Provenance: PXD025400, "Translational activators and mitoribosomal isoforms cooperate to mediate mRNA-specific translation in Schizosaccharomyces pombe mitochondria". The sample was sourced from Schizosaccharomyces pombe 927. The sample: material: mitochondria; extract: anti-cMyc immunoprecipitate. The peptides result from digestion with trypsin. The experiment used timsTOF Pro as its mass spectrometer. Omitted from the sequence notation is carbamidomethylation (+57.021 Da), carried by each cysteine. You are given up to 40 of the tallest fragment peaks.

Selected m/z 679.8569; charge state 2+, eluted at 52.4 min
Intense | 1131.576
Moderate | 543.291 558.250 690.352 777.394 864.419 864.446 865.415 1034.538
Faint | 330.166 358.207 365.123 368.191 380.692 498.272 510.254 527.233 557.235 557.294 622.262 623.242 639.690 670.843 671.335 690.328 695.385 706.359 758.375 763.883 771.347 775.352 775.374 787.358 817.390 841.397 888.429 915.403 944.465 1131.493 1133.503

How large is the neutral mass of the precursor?
1357.699 Da [(m/z − 1.00728) × 2].

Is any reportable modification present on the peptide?
No modifications to list.

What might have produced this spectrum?
VQPGISSFANNPK
Assignment confidence: confident, 99%

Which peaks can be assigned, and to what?
y3 358.207
y5 543.291
y6 690.352
y7 777.394
y8 864.419
y10 1034.538
y11 1131.576
y7-NH3++ 380.692
y11-H2O++ 557.294
precursor-H2O++ 670.843
precursor-NH3++ 671.335
y8 isotope 865.415

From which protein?
Golgi apyrase (ynd1, Q9USP2), residues 55 to 67.

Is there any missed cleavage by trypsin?
No missed sites.